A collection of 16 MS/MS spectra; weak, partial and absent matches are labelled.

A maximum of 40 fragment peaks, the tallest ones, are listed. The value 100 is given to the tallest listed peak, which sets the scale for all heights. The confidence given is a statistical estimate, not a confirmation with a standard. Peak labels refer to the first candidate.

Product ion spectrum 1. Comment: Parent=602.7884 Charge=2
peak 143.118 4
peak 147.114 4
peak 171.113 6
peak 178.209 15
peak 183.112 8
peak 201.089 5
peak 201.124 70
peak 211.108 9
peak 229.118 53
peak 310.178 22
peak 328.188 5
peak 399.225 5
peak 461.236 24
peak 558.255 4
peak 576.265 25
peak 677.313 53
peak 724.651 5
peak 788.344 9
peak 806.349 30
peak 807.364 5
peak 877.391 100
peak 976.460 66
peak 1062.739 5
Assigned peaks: 143.118 is int VA-CO, 147.114 is y(1), 171.113 is int VA, 201.089 is int AE, 201.124 is a(2), 211.108 is b(2)-H2O, 229.118 is b(2), 310.178 is b(3)-H2O, 328.188 is b(3), 399.225 is b(4), 461.236 is y(4), 558.255 is y(5)-H2O, 576.265 is y(5), 677.313 is y(6), 788.344 is y(7)-H2O, 806.349 is y(7), 877.391 is y(8), 976.460 is y(9)
First choice: EVVAETN[Deamidated]GQEK
Conf.: confident, 99%
Competing matches: none in contention
Precursor mass error: +0.3 ppm | Protein match: La protein homolog (LOC113506909, A0A7E5WXI8) | Position in protein: 6-16 | Precursor neutral mass: 1203.562 Da

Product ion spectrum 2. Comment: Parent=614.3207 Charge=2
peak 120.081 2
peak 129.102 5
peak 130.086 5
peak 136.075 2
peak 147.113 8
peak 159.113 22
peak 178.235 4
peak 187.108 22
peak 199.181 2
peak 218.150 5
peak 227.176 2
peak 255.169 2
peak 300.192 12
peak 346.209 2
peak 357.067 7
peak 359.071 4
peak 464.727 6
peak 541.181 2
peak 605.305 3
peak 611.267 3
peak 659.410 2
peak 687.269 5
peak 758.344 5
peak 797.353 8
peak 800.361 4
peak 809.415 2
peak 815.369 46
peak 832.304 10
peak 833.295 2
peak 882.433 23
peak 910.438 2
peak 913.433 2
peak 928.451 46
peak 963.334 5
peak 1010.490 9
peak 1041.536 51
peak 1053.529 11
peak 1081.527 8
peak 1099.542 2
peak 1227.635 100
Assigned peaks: 120.081 is immonium F, 129.102 is y(1)-H2O, 130.086 is y(1)-NH3, 147.113 is y(1), 159.113 is a(2), 187.108 is b(2), 199.181 is int IL-CO, 218.150 is y(2), 227.176 is int IL, 300.192 is b(3), 346.209 is y(3), 464.727 is y(9)²⁺, 758.344 is y(7), 797.353 is y(8)-H2O, 815.369 is y(8), 882.433 is b(9), 910.438 is y(9)-H2O, 928.451 is y(9), 1010.490 is b(10), 1041.536 is y(10), 1053.529 is a(11), 1081.527 is b(11), 1227.635 is prec
First choice: SVILGFGADQAK, carrying a sodium ion in place of a proton (+21.982 Da) at an undetermined site
Conf.: fairly confident, 90%
Competing matches: none in contention
Protein match: Glyoxalase domain-containing protein 4 (LOC113491685, A0A7E5V8F7) | Position in protein: 170-181 | Precursor neutral mass: 1226.627 Da

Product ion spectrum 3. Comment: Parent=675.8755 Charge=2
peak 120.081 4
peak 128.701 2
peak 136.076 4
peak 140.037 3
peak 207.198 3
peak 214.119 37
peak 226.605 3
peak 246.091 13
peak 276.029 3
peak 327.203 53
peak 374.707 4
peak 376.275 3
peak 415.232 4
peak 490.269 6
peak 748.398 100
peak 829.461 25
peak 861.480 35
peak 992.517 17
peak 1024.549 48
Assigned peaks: 136.076 is immonium Y, 214.119 is b(2), 327.203 is b(3), 374.707 is y(6)²⁺, 490.269 is b(4), 748.398 is y(6), 861.480 is y(7), 1024.549 is y(8)
First choice: [Carbamyl]-GLLYIPYAELR
Conf.: tentative, 40%
Competing matches: none in contention
Precursor neutral mass: 1349.736 Da

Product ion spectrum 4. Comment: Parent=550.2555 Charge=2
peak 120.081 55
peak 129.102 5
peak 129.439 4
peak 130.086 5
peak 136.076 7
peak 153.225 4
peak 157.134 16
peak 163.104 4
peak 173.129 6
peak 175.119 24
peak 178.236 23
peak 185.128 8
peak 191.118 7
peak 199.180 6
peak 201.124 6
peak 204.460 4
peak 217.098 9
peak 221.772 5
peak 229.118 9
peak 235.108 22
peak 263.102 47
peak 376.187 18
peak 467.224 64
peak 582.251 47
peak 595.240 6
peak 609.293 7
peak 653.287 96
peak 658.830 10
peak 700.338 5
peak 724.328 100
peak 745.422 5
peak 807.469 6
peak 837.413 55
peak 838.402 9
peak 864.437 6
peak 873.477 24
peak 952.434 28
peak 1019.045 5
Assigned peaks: 120.081 is immonium F, 136.076 is immonium Y, 157.134 is int LA-CO, 175.119 is y(1), 185.128 is int LA, 201.124 is int DL-CO, 229.118 is int DL, 235.108 is a(2), 263.102 is b(2), 376.187 is b(3), 467.224 is y(3), 582.251 is y(4), 653.287 is y(5), 724.328 is y(6), 837.413 is y(7), 952.434 is y(8)
First choice: FDLAAN[Deamidated]YER
Conf.: confident, 99%
Competing matches: none in contention
Precursor mass error: -1.6 ppm | Protein match: SAFB-like transcription modulator isoform X1 (LOC113499331, A0A7E5W4M2) | Position in protein: 595-603 | Precursor neutral mass: 1098.496 Da

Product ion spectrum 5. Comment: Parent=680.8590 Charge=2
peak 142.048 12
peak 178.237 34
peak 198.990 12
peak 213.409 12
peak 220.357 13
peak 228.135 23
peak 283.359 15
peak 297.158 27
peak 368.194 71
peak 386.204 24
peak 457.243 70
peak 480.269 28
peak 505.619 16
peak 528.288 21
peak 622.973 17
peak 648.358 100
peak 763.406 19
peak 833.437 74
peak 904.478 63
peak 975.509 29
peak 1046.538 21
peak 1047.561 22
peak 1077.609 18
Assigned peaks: 228.135 is b(2), 297.158 is b(3)-H2O, 368.194 is b(4)-H2O, 386.204 is b(4), 457.243 is b(5), 480.269 is y(4), 648.358 is y(6), 833.437 is y(8), 904.478 is y(9), 975.509 is y(10)
First choice: [Carbamyl]-ALSAAAANPAPHAR
Conf.: fairly confident, 90%
Competing matches: none in contention
Precursor mass error: +2.0 ppm | Precursor neutral mass: 1359.703 Da

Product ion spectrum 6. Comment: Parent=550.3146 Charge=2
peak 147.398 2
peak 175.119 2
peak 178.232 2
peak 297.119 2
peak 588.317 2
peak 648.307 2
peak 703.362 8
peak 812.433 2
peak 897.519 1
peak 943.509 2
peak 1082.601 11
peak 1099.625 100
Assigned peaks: 175.119 is y(1), 588.317 is y(5), 812.433 is b(7), 943.509 is y(8), 1099.625 is prec
First choice: RLLEEGNLR
Conf.: fairly confident, 90%
Competing matches: none in contention
Precursor mass error: +0.1 ppm | Precursor neutral mass: 1098.615 Da | Peptide ends: one end was not made by the enzyme

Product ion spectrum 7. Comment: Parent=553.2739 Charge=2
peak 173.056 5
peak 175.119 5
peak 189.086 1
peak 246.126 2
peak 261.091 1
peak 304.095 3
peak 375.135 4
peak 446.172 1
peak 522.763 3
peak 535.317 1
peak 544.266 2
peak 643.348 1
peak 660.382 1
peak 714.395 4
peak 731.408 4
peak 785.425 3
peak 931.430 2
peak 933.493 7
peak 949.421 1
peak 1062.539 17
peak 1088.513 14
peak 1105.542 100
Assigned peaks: 173.056 is b(1), 175.119 is y(1), 304.095 is b(2), 375.135 is b(3), 446.172 is b(4), 544.266 is prec-H2O²⁺, 643.348 is y(5)-NH3, 660.382 is y(5), 714.395 is y(6)-NH3, 731.408 is y(6), 785.425 is y(7)-NH3, 931.430 is b(8), 933.493 is y(8), 1105.542 is prec
First choice: [Carbamyl]-EMAASEIRR
Conf.: fairly confident, 90%
Competing matches: none in contention
Precursor mass error: -1.2 ppm | Precursor neutral mass: 1104.533 Da

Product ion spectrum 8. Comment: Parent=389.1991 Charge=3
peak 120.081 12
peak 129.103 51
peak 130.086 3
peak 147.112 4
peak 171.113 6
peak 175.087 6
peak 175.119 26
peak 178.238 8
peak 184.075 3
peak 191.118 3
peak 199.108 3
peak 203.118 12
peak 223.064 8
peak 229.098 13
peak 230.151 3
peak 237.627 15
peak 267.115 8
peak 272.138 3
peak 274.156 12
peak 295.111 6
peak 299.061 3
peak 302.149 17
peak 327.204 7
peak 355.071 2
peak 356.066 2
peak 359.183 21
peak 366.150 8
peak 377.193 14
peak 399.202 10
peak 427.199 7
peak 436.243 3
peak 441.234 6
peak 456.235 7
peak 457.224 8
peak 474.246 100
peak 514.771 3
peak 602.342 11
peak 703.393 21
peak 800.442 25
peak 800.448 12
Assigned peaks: 120.081 is immonium F, 171.113 is int PT-CO, 175.119 is y(1), 199.108 is int PT, 230.151 is int TK, 237.627 is y(3)²⁺, 267.115 is a(2), 295.111 is b(2), 302.149 is b(3)-CH4SO, 327.204 is int PTK, 359.183 is y(2)-H2O, 366.150 is b(3), 377.193 is y(2), 399.202 is b(4)-CH4SO, 436.243 is y(7)²⁺, 456.235 is y(3)-H2O, 457.224 is y(3)-NH3, 474.246 is y(3), 602.342 is y(4), 703.393 is y(5), 800.442 is y(6)
First choice: M[Oxidation]FAPTKPW[Oxidation]R
Conf.: leaning, 75%
Competing matches: none in contention
Precursor neutral mass: 1164.575 Da

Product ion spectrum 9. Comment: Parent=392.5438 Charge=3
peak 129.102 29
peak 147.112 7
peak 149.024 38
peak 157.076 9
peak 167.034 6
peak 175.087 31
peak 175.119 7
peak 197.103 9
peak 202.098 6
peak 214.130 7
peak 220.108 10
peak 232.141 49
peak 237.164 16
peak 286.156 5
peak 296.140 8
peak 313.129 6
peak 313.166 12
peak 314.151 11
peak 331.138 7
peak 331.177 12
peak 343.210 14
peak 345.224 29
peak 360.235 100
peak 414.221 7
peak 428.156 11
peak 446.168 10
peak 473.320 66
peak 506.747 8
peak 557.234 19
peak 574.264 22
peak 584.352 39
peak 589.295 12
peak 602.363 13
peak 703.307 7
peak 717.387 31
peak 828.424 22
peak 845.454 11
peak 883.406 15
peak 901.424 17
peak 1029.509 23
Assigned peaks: 129.102 is y(1)-H2O, 147.112 is y(1), 214.130 is int GR, 237.164 is y(4)²⁺, 313.166 is b(2)-H2O, 314.151 is b(2)-NH3, 331.138 is int W[Oxidation]Q, 331.177 is b(2), 343.210 is y(3)-NH3, 360.235 is y(3), 414.221 is y(7)-H2O²⁺, 446.168 is int W[Oxidation]QD, 473.320 is y(4), 506.747 is b(8)-NH3²⁺, 557.234 is b(4)-NH3, 574.264 is b(4), 584.352 is y(5)-H2O, 602.363 is y(5), 703.307 is b(5), 717.387 is y(6), 828.424 is y(7)-NH3, 845.454 is y(7), 1029.509 is b(8)
First choice: KW[Oxidation]QDELGRK
Conf.: leaning, 75%
Competing matches: none in contention
Precursor neutral mass: 1174.610 Da

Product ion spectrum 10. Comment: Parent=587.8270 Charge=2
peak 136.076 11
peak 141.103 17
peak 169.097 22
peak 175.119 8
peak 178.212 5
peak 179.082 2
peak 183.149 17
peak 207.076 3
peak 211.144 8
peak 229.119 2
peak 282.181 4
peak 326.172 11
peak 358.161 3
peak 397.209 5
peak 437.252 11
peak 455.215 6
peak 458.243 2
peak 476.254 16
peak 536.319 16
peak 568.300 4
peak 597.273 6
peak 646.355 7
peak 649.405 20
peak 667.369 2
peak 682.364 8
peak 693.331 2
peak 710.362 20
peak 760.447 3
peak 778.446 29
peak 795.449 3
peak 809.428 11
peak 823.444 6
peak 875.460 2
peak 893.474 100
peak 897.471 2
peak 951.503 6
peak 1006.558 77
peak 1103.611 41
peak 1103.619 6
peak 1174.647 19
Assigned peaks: 136.076 is immonium Y, 141.103 is a(2), 169.097 is b(2), 175.119 is y(1), 183.149 is int PL-CO, 211.144 is int PL, 229.119 is int LD, 282.181 is b(3), 326.172 is int PLD, 358.161 is int LDE, 397.209 is b(4), 437.252 is y(3), 455.215 is int PLDE, 536.319 is y(4), 568.300 is int PLDEL, 649.405 is y(5), 667.369 is int PLDELV, 778.446 is y(6), 875.460 is y(7)-H2O, 893.474 is y(7), 1006.558 is y(8), 1103.611 is y(9), 1174.647 is prec
First choice: APLDELVYVR
Conf.: confident, 99%
Competing matches: none in contention
Precursor mass error: +0.1 ppm | Protein match: Uncharacterized protein LOC113495595 isoform X1 (LOC113495595, A0A7E5VPD6) | Position in protein: 93-102 | Precursor neutral mass: 1173.639 Da | Peptide ends: one end was not made by the enzyme

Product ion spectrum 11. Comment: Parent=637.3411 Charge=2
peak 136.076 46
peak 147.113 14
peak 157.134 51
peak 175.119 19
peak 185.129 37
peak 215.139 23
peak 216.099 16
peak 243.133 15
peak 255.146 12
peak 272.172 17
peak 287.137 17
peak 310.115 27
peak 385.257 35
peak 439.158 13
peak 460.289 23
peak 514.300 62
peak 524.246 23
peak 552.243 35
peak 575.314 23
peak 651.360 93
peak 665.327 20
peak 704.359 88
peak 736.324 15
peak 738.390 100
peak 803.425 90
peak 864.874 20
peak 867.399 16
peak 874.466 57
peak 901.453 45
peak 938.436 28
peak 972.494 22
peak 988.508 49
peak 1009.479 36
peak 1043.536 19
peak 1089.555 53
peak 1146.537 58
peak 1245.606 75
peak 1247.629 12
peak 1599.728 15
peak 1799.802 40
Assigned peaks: 157.134 is a(2), 175.119 is y(1), 185.129 is b(2), 287.137 is int TNA, 460.289 is y(4), 575.314 is y(5), 704.359 is y(6), 803.425 is y(7), 874.466 is y(8), 988.508 is y(9), 1089.555 is y(10)
First choice: ALTNAVEDAITR
Conf.: confident, 99%
Competing matches: none in contention
Precursor mass error: +0.2 ppm | Protein match: Valine--tRNA ligase (LOC113491923, A0A7E5V9I1) | Position in protein: 142-153 | Precursor neutral mass: 1272.668 Da | Peptide ends: one end was not made by the enzyme

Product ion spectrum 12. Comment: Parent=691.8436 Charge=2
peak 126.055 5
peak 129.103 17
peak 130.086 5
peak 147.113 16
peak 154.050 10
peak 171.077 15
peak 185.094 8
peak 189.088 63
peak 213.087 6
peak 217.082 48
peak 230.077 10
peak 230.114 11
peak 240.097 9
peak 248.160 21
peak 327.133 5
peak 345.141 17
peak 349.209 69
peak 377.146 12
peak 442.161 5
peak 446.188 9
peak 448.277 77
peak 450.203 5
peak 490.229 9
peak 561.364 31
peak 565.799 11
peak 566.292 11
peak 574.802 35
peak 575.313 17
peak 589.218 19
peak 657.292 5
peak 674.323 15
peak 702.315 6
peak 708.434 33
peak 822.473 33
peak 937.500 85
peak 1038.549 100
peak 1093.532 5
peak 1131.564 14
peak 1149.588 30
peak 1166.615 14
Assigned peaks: 129.103 is y(1)-H2O, 130.086 is y(1)-NH3, 147.113 is y(1), 189.088 is a(2), 217.082 is b(2), 230.077 is int N[Deamidated]N, 230.114 is int QT, 248.160 is y(2), 327.133 is b(3)-H2O, 345.141 is b(3), 349.209 is y(3), 377.146 is int N[Deamidated]NF, 446.188 is b(4), 448.277 is y(4), 490.229 is int N[Deamidated]NFI, 561.364 is y(5), 574.802 is y(10)-H2O²⁺, 708.434 is y(6), 822.473 is y(7), 937.500 is y(8), 1038.549 is y(9), 1149.588 is y(10)-NH3, 1166.615 is y(10)
First choice: SEQTN[Deamidated]NFIVTTK
Conf.: confident, 98%
Competing matches: none in contention
Precursor mass error: +0.1 ppm | Protein match: Eukaryotic translation initiation factor 5B isoform X1 (LOC113501087, A0A7E5WB13) | Position in protein: 132-143 | Precursor neutral mass: 1381.673 Da

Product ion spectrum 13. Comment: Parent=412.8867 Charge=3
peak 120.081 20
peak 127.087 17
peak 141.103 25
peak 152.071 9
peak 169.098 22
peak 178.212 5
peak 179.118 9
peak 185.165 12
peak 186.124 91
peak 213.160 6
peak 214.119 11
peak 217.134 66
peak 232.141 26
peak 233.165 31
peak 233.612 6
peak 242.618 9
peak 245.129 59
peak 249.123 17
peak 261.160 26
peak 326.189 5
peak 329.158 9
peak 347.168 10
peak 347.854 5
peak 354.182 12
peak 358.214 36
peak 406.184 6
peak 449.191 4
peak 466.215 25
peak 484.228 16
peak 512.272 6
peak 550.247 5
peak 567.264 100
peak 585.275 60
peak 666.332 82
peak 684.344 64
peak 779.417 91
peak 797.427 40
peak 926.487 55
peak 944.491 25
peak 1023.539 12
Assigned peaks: none made
First choice: not identified
Precursor neutral mass: 1235.638 Da

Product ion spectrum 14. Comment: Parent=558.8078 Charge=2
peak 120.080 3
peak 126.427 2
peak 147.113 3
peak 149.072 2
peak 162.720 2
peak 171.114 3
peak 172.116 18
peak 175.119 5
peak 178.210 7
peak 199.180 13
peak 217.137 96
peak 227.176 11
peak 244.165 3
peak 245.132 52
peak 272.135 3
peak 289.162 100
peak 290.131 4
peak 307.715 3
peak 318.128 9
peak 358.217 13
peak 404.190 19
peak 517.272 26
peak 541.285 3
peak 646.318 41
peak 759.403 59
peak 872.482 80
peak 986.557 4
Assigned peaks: 175.119 is y(1), 199.180 is int IL-CO, 217.137 is a(2), 227.176 is int IL, 245.132 is b(2), 272.135 is y(2)-NH3, 289.162 is y(2), 358.217 is b(3), 404.190 is y(3), 517.272 is y(4), 646.318 is y(5), 759.403 is y(6), 872.482 is y(7)
First choice: MILLEIN[Deamidated]NR
Conf.: confident, 99%
Competing matches: none in contention
Precursor mass error: +0.1 ppm | Precursor neutral mass: 1115.601 Da

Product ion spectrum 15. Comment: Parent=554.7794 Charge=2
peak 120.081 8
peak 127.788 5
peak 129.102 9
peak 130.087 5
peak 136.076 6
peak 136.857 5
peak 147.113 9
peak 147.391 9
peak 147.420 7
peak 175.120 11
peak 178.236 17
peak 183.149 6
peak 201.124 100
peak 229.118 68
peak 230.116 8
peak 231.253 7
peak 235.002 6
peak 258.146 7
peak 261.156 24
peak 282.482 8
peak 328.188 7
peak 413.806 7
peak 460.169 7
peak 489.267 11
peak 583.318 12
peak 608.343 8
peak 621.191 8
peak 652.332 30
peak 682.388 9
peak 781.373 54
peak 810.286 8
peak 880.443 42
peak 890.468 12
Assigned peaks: 129.102 is y(1)-H2O, 130.087 is y(1)-NH3, 136.076 is immonium Y, 147.113 is y(1), 201.124 is a(2), 229.118 is b(2), 261.156 is y(2), 328.188 is b(3), 489.267 is y(4), 652.332 is y(5), 781.373 is y(6), 880.443 is y(7)
First choice: DLVEYLN[Deamidated]NK
Conf.: fairly confident, 95%
Competing matches: none in contention
Precursor mass error: -0.5 ppm | Protein match: Uncharacterized protein LOC113503664 (LOC113503664, A0A7E5WL72) | Position in protein: 951-959 | Precursor neutral mass: 1107.544 Da

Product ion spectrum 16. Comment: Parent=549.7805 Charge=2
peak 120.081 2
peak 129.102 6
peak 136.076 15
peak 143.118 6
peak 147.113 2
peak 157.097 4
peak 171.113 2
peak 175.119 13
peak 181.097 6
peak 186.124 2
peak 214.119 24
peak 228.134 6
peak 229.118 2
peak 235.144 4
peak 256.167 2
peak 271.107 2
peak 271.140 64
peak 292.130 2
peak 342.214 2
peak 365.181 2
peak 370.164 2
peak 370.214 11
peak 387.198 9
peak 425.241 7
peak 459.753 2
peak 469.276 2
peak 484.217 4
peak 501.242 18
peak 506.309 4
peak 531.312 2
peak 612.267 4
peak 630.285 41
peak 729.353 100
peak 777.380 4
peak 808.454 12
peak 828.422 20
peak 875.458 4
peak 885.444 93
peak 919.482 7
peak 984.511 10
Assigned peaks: 129.102 is int VG-CO, 157.097 is int VG, 175.119 is y(1), 186.124 is a(2), 214.119 is b(2), 229.118 is int VE, 256.167 is int VGV, 271.140 is b(3), 365.181 is y(6)²⁺, 387.198 is y(3), 469.276 is b(5), 484.217 is y(4)-NH3, 501.242 is y(4), 630.285 is y(5), 729.353 is y(6), 828.422 is y(7), 885.444 is y(8), 984.511 is y(9)
First choice: [Carbamyl]-AVGVVENPDR
Conf.: fairly confident, 85%
Competing matches: none in contention
Precursor mass error: -0.1 ppm | Precursor neutral mass: 1097.546 Da

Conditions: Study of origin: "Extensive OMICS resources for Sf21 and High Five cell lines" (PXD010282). Species in the dataset: Spodoptera frugiperda and Trichoplusia ni. The proteins were cleaved with trypsin. Processing: isotope clusters collapsed and converted to charge 1; other peaks left as measured.